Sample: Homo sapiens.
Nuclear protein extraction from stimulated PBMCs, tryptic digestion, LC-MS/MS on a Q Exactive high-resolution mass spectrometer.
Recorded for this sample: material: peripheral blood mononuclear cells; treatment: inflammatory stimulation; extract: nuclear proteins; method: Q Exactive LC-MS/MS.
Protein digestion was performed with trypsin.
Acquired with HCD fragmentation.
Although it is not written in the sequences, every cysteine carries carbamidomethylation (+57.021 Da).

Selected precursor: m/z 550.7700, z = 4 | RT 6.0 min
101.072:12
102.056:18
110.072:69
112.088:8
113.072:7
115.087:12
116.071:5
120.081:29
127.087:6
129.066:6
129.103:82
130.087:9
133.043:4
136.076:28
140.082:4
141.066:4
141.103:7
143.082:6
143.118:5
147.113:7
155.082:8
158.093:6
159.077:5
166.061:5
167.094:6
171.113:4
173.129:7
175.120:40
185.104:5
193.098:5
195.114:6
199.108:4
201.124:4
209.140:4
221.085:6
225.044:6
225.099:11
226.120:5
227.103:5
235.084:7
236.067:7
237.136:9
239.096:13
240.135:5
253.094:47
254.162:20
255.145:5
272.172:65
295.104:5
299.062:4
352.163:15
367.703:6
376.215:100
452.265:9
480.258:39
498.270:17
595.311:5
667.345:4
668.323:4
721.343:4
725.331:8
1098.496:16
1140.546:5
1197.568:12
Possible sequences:
1. DHVFIRDEAGHGDPRPEPR (0.90)
Modifications: none | Monoisotopic mass: 2199.0570 Da | Error: -2.8 ppm | Share of listed intensity explained: 61% | Source protein: Serine/threonine-protein kinase TAO3 (TAOK3, Q9H2K8) | Organism: Homo sapiens | Precursor neutral mass: 2199.051 Da
Marked peaks: AG-CO internal 101.072; imm(E) 102.056; imm(H) 110.072; imm(R-NH3) 112.088; imm(F) 120.081; AG internal 129.066; y1-NH3 158.093; y1 175.120; PE-CO internal 199.108; HV-CO internal 209.140; a2 225.099; PE internal 227.103; b2-H2O 235.084; HV internal 237.136; b2 253.094; y2-H2O 254.162; y2-NH3 255.145; y2 272.172; b3 352.163; y6-NH3(2+) 367.703; y6(2+) 376.215; y4-H2O 480.258; y4 498.270; b13(2+) 725.331; b10 1140.546